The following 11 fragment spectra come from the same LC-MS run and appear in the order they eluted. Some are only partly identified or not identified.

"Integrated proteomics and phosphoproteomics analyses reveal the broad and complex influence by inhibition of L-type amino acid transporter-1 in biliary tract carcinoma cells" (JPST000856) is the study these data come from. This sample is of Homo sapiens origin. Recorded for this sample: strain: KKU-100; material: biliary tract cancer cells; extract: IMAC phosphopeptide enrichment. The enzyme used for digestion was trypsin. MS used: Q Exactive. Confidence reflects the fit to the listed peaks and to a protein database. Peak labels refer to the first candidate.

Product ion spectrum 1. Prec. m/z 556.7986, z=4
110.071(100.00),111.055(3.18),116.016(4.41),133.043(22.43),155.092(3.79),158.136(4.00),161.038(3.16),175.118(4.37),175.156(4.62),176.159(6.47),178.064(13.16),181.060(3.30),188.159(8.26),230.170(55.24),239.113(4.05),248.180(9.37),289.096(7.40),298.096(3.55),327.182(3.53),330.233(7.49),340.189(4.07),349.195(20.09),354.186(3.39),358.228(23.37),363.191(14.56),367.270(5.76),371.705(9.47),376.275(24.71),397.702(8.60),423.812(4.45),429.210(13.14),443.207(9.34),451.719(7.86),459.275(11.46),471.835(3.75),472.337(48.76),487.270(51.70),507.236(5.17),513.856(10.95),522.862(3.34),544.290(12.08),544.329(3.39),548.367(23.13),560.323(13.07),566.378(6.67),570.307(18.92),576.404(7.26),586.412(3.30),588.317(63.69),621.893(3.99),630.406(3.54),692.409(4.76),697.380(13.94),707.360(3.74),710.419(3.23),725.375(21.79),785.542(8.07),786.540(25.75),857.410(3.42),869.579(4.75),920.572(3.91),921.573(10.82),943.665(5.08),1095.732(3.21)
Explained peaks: 376.275 = y1; 367.270 = y2^2; 423.812 = y3^2; 943.665 = y4; 472.337 = y4^2; 358.228 = b1; 487.270 = b2; 588.317 = b3; 725.375 = b4; 363.191 = b4^2; 443.207 = b5^2; 507.236 = b6^2; 513.856 = y5-98^2; 570.307 = b3-18; 707.360 = b4-18; 354.186 = b4-18^2; 330.233 = a1; 459.275 = a2; 560.323 = a3; 697.380 = a4; 239.113 = internal TH; 289.096 = internal C[Carbamidomethyl]Q; 298.096 = internal HC[Carbamidomethyl]; 110.071 = imm(H); 133.043 = imm(C(cam)); 230.170 = whole tag
Call: [TMT6plex]-QETHC[Carbamidomethyl]QST[Phospho]PLK[TMT6plex]K[TMT6plex] (good); alternatively [TMT6plex]-QETHC[Carbamidomethyl]QS[Phospho]TPLK[TMT6plex]K[TMT6plex] (speculative)
Formula: C84[13C]12H162N22[15N]3O30PS
Species: Homo sapiens
Precursor neutral mass: 2223.165 Da
Order taken from the database: S7-T8

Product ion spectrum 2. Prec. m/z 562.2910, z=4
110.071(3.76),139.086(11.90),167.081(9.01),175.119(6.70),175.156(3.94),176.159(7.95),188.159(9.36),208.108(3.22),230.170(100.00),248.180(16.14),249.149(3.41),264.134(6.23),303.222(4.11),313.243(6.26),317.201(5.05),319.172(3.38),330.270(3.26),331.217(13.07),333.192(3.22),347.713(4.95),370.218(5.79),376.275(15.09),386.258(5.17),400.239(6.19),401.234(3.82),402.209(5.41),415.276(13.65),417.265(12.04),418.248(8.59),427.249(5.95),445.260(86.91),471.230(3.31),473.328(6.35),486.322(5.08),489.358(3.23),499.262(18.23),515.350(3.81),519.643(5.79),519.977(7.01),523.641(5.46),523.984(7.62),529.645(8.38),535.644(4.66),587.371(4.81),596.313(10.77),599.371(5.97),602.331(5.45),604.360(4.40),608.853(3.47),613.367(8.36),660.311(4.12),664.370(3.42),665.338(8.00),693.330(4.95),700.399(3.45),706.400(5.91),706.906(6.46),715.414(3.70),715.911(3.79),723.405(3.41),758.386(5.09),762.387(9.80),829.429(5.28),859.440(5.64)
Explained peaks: 175.119 = y1; 319.172 = y3; 660.311 = y6; 331.217 = b1; 445.260 = b2; 613.367 = b7^2; 402.209 = y4-64; 499.262 = y5-64; 596.313 = y6-64; 427.249 = b2-18; 604.360 = b7-18^2; 303.222 = a1; 417.265 = a2; 587.371 = internal TQK[TMT6plex]; 230.170 = whole tag
Call: [TMT6plex]-TNPPTQK[TMT6plex]PPS[Phospho]PPM[Oxidation]SGR (fair); alternatively [TMT6plex]-TNPPT[Phospho]QK[TMT6plex]PPSPPM[Oxidation]SGR (speculative)
Species: Homo sapiens
Precursor neutral mass: 2245.135 Da

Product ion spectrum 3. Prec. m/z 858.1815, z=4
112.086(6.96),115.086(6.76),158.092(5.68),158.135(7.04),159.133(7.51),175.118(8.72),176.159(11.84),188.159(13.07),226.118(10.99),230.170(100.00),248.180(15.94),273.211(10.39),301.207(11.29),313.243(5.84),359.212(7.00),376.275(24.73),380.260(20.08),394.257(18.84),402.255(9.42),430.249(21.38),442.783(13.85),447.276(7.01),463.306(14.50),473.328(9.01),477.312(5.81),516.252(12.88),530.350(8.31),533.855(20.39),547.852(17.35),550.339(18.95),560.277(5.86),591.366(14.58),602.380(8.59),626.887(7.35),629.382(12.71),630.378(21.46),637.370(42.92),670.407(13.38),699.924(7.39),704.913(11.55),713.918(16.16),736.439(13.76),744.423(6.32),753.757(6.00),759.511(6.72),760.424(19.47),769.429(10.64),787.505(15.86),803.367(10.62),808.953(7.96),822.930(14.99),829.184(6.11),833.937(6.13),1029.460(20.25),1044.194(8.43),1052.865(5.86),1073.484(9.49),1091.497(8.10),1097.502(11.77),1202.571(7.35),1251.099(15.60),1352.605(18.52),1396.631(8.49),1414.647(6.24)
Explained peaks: 175.118 = y1; 1091.497 = y11; 1414.647 = y14; 301.207 = b1; 430.249 = b2; 787.505 = b3; 394.257 = b3^2; 442.783 = b4^2; 547.852 = b6^2; 591.366 = b7^2; 626.887 = b8^2; 670.407 = b9^2; 158.092 = y1-17; 560.277 = y6-18; 1073.484 = y11-18; 1396.631 = y14-18; 704.913 = b10-98^2; 273.211 = a1; 402.255 = a2; 759.511 = a3; 112.086 = imm(R-17); 230.170 = whole tag
Call: [TMT6plex]-AEK[TMT6plex]PPLSASS[Phospho]PQQRPPEPETGESAGTSR (tentative); alternatively [TMT6plex]-AEK[TMT6plex]PPLSASSPQQRPPEPETGES[Phospho]AGTSR (speculative); alternatively [TMT6plex]-AEK[TMT6plex]PPLSASSPQQRPPEPETGESAGTS[Phospho]R (speculative); alternatively [TMT6plex]-AEK[TMT6plex]PPLSASSPQQRPPEPETGESAGT[Phospho]SR (speculative)
Precursor neutral mass: 3428.697 Da

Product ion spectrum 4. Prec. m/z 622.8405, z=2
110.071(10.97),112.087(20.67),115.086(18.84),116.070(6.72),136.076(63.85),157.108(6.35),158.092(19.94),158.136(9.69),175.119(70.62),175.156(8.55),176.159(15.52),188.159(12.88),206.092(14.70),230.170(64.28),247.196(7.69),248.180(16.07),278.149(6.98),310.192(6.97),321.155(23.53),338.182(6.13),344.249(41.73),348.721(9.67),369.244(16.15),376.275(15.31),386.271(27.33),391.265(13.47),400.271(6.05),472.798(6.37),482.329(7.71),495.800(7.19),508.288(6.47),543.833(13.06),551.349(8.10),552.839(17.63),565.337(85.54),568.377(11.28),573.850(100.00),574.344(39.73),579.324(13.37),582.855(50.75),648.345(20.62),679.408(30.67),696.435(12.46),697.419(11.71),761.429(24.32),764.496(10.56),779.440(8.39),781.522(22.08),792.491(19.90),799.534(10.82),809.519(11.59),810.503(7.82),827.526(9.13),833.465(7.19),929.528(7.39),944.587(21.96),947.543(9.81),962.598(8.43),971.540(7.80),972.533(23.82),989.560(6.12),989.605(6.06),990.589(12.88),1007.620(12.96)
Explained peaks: 175.119 = y1; 338.182 = y2; 508.288 = y4; 579.324 = y5; 386.271 = b1; 157.108 = y1-18; 158.092 = y1-17; 321.155 = y2-17; 761.429 = y7-98; 482.329 = b2-17; 568.377 = b3-98; 648.345 = b3-18; 696.435 = b5-98; 348.721 = b5-98^2; 809.519 = b6-98; 573.850 = parent-98^2; 112.087 = imm(R-17); 136.076 = imm(Y); 230.170 = whole tag
Call: [TMT6plex]-RLS[Phospho]AGLYR (firm)
Formula: C49[13C]4H91N15[15N]O16P
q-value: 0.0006
Species: Homo sapiens
Precursor neutral mass: 1243.666 Da
Order taken from the database: L2-S3, G5-L6

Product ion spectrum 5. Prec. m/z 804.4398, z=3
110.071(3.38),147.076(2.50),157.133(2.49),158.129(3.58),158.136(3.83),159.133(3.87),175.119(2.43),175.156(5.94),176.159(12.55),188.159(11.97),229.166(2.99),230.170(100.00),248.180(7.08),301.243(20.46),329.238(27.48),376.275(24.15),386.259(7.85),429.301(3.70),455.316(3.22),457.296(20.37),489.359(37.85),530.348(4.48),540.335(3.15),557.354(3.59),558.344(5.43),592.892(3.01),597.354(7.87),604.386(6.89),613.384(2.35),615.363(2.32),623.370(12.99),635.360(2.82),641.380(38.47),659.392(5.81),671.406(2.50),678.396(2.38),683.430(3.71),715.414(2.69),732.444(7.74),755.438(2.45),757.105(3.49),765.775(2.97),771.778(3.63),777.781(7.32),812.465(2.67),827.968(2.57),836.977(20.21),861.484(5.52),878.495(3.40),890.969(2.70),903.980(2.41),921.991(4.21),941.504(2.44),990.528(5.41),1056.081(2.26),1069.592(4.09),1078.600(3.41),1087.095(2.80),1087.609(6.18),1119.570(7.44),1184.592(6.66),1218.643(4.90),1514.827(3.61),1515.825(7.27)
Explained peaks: 376.275 = y1; 489.359 = y2; 604.386 = y3; 732.444 = y4; 861.484 = y5; 990.528 = y6; 1119.570 = y7; 1218.643 = y8; 836.977 = y10^2; 329.238 = b1; 457.296 = b2; 558.344 = b3; 715.414 = y4-17; 827.968 = y10-18^2; 878.495 = y11-98^2; 540.335 = b3-18; 641.380 = b4-98; 301.243 = a1; 429.301 = a2; 530.348 = a3; 771.778 = parent-98^3; 455.316 = internal PK[TMT6plex]; 683.430 = internal PK[TMT6plex]VE; 812.465 = internal PK[TMT6plex]VEE; 230.170 = whole tag
Call: [TMT6plex]-VQTT[Phospho]PK[TMT6plex]VEEEQDLK[TMT6plex] (firm)
Formula: C94[13C]12H179N21[15N]3O36P
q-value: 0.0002
Species: Homo sapiens
Precursor neutral mass: 2410.298 Da
Order taken from the database: P5-K6

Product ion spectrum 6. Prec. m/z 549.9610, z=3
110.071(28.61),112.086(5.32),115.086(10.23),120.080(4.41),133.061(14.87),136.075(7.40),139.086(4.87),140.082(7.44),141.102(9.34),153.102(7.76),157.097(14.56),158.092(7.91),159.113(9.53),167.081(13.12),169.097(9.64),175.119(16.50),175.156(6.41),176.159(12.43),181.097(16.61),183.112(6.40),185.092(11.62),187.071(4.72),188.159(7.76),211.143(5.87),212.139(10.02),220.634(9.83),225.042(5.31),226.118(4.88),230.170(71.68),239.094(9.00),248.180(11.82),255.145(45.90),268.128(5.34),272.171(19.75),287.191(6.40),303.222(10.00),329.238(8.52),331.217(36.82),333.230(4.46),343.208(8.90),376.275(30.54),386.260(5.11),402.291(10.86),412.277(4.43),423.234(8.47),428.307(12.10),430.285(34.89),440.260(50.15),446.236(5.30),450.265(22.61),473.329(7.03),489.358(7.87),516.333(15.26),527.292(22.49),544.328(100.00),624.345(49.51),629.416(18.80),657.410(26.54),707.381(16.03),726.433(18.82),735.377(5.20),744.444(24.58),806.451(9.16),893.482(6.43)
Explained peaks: 175.119 = y1; 272.171 = y2; 343.208 = y3; 440.260 = y4; 220.634 = y4^2; 527.292 = y5; 624.345 = y6; 331.217 = b1; 430.285 = b2; 544.328 = b3; 657.410 = b4; 744.444 = b5; 158.092 = y1-17; 255.145 = y2-17; 423.234 = y4-17; 707.381 = y7-98; 806.451 = y8-98; 893.482 = y9-98; 412.277 = b2-18; 726.433 = b5-18; 303.222 = a1; 402.291 = a2; 516.333 = a3; 629.416 = a4; 141.102 = internal PA-28; 157.097 = internal PS-28; 167.081 = internal PS-18; 169.097 = internal PA; 185.092 = internal PS; 112.086 = imm(R-17); 230.170 = whole tag
Call: [TMT6plex]-TVNLSVT[Phospho]PSPAPR (firm)
Formula: C66[13C]4H120N18[15N]O24P
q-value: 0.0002
Species: Homo sapiens
Precursor neutral mass: 1646.861 Da
Order taken from the database: V6-T7

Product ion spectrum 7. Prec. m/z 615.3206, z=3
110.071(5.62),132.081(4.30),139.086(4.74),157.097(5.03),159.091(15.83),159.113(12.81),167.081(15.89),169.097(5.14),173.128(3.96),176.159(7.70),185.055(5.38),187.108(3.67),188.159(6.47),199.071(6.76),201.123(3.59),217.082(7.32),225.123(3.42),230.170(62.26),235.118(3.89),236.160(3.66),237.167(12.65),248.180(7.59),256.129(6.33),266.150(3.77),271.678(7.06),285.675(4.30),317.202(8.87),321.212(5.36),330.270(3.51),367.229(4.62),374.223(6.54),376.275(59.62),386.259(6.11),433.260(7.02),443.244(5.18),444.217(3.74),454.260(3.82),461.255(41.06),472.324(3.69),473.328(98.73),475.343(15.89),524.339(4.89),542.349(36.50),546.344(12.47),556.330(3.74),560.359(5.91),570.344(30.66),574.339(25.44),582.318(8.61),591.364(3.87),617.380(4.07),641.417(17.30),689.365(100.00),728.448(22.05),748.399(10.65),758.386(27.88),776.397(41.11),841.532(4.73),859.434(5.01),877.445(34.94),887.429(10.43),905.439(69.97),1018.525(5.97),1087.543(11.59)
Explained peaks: 376.275 = y1; 473.328 = y2; 237.167 = y2^2; 317.202 = b1; 374.223 = b2; 461.255 = b3; 574.339 = b4; 689.365 = b5; 776.397 = b6; 905.439 = b7; 1018.525 = b8; 542.349 = y3-98; 271.678 = y3-98^2; 641.417 = y4-98; 321.212 = y4-98^2; 728.448 = y5-98; 841.532 = y6-98; 443.244 = b3-18; 556.330 = b4-18; 758.386 = b6-18; 887.429 = b7-18; 1087.543 = b9-18; 433.260 = a3; 546.344 = a4; 748.399 = a6; 877.445 = a7; 159.113 = internal SV-28; 169.097 = internal SV-18; 173.128 = internal SL-28; 187.108 = internal SV; 199.071 = internal SE-18; 201.123 = internal SL; 217.082 = internal SE; 230.170 = whole tag
Call: [TMT6plex]-SGSLDSELSVS[Phospho]PK[TMT6plex] (firm)
Formula: C70[13C]8H133N16[15N]2O30P
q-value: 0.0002
Species: Homo sapiens
Precursor neutral mass: 1842.940 Da
Order taken from the database: S9-S11

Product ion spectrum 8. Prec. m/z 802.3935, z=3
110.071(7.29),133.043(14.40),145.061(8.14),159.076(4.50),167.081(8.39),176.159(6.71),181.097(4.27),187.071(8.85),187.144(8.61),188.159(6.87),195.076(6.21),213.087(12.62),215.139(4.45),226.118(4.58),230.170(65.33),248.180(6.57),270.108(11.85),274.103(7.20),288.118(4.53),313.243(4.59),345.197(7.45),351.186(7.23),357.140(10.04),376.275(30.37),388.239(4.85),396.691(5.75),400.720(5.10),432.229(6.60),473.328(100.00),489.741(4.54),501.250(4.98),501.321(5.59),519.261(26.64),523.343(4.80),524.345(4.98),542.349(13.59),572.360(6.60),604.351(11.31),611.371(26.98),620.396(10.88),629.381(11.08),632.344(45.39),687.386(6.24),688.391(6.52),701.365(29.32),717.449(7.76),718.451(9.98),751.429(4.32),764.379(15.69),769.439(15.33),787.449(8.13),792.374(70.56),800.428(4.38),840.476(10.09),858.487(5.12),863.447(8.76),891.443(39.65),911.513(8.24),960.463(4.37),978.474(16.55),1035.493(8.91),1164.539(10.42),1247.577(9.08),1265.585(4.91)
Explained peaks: 376.275 = y1; 473.328 = y2; 345.197 = b1; 432.229 = b2; 519.261 = b3; 632.344 = b4; 792.374 = b5; 891.443 = b6; 978.474 = b7; 1035.493 = b8; 1164.539 = b9; 1265.585 = b10; 542.349 = y3-98; 629.381 = y4-98; 787.449 = y6-98; 858.487 = y7-98; 501.250 = b3-18; 960.463 = b7-18; 1247.577 = b10-18; 604.351 = a4; 764.379 = a5; 863.447 = a6; 145.061 = internal SG; 159.076 = internal GT; 187.071 = internal GE; 187.144 = internal TL-28; 215.139 = internal TL; 270.108 = internal GET-18; 274.103 = internal SGE; 288.118 = internal GET; 133.043 = imm(C(cam)); 230.170 = whole tag
Call: [TMT6plex]-DSSLC[Carbamidomethyl]VSGETLAAGTSS[Phospho]PK[TMT6plex] (good)
Formula: C91[13C]8H168N23[15N]2O39PS
Species: Homo sapiens
Precursor neutral mass: 2404.159 Da
Order taken from the database: L11-S17

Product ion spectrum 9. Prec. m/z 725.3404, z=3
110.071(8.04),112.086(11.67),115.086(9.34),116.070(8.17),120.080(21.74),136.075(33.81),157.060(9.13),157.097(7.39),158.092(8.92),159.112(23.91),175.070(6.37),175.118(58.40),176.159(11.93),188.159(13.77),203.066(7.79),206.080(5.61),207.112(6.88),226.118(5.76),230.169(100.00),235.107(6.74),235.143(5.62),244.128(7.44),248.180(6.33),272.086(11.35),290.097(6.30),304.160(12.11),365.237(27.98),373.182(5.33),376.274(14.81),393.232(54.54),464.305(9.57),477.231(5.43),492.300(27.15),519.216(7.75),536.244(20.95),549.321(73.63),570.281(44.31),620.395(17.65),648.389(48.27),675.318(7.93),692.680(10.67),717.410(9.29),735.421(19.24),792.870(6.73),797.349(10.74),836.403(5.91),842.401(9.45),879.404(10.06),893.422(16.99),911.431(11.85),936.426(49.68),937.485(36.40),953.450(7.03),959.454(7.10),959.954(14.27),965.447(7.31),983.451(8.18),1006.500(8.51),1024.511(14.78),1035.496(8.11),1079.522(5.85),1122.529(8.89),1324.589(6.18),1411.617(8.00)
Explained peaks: 175.118 = y1; 304.160 = y2; 393.232 = b1; 492.300 = b2; 549.321 = b3; 648.389 = b4; 735.421 = b5; 937.485 = b7; 1024.511 = b8; 158.092 = y1-17; 373.182 = y3-98; 536.244 = y4-98; 953.450 = y8-98; 477.231 = y8-98^2; 570.281 = y10-98^2; 792.870 = y15-98^2; 842.401 = y16-98^2; 717.410 = b5-18; 1006.500 = b8-18; 365.237 = a1; 464.305 = a2; 620.395 = a4; 692.680 = parent-98^3; 157.060 = internal SS-18; 157.097 = internal VG; 175.070 = internal SS; 203.066 = internal SD; 226.118 = internal GVS-18; 244.128 = internal GVS; 272.086 = internal SSD-18; 290.097 = internal SSD; 112.086 = imm(R-17); 120.080 = imm(F); 136.075 = imm(Y); 230.169 = whole tag
Call: [TMT6plex]-YVGVSSDSVGGFRYS[Phospho]ER (firm)
Formula: C89[13C]4H142N24[15N]O33P
Species: Homo sapiens
Precursor neutral mass: 2172.999 Da
Order taken from the database: S6-D7, V9-S15

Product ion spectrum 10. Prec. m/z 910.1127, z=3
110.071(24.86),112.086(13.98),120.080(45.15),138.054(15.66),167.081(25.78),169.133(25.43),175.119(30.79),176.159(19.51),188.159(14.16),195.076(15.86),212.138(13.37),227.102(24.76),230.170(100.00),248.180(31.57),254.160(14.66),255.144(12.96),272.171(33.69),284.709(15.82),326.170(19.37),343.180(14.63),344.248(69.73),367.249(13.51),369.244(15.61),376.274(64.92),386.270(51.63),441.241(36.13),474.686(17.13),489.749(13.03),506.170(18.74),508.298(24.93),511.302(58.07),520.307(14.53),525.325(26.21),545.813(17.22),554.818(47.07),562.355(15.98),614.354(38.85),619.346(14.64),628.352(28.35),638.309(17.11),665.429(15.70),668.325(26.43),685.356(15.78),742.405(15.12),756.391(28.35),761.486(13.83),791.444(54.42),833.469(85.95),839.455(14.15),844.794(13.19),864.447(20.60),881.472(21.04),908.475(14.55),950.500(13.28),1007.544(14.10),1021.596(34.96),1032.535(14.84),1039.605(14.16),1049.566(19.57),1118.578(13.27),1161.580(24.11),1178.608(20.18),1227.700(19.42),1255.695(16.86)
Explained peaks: 175.119 = y1; 272.171 = y2; 525.325 = y4; 685.356 = y5; 343.180 = y5^2; 881.472 = y7; 441.241 = y7^2; 386.270 = b1; 254.160 = y2-18; 255.144 = y2-17; 508.298 = y4-17; 668.325 = y5-17; 864.447 = y7-17; 950.500 = y8-98; 1049.566 = y9-98; 1178.608 = y10-98; 756.391 = y13-98^2; 665.429 = b4-98; 1021.596 = b7-98; 511.302 = b7-98^2; 554.818 = b8-98^2; 1255.695 = b9-98; 628.352 = b9-98^2; 742.405 = b11-98^2; 112.086 = imm(R-17); 120.080 = imm(F); 230.170 = whole tag
Call: [TMT6plex]-RPLS[Phospho]IQDSFVEVS[Phospho]PVC[Carbamidomethyl]PRPR (fair); alternatively [TMT6plex]-RPLSIQDS[Phospho]FVEVS[Phospho]PVC[Carbamidomethyl]PRPR (speculative)
Species: Homo sapiens
Precursor neutral mass: 2727.316 Da

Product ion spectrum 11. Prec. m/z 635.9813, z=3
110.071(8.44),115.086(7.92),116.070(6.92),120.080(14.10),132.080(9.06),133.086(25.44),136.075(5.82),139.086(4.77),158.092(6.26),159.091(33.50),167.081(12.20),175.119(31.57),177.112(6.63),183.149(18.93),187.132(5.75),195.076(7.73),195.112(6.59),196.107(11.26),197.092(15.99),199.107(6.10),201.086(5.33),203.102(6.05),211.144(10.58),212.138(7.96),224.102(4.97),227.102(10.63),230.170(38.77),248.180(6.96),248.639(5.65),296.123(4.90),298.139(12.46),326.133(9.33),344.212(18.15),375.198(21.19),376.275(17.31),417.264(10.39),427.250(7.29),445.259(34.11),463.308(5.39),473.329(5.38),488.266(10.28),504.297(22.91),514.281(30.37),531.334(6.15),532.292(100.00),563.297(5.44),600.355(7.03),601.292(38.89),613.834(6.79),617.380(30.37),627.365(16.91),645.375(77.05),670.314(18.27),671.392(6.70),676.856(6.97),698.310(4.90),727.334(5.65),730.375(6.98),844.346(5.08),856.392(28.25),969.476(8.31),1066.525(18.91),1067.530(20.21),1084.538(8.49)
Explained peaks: 175.119 = y1; 375.198 = y3; 601.292 = y5; 344.212 = b1; 445.259 = b2; 532.292 = b3; 645.375 = b4; 158.092 = y1-17; 670.314 = y6-98; 856.392 = y7-98; 969.476 = y8-98; 1066.525 = y9-98; 427.250 = b2-18; 514.281 = b3-18; 627.365 = b4-18; 417.264 = a2; 504.297 = a3; 617.380 = a4; 183.149 = internal LP-28; 195.112 = internal PP; 199.107 = internal PE-28; 201.086 = internal EA; 211.144 = internal LP; 227.102 = internal PE; 298.139 = internal PEA; 159.091 = imm(W); 230.170 = whole tag; 1067.530 = y9-98 isotope
Call: [TMT6plex]-NTSLPPLWS[Phospho]PEAER (firm)
Formula: C79[13C]4H130N20[15N]O28P
Species: Homo sapiens
Precursor neutral mass: 1904.922 Da
Order taken from the database: P5-S9, P10-E11, A12-E13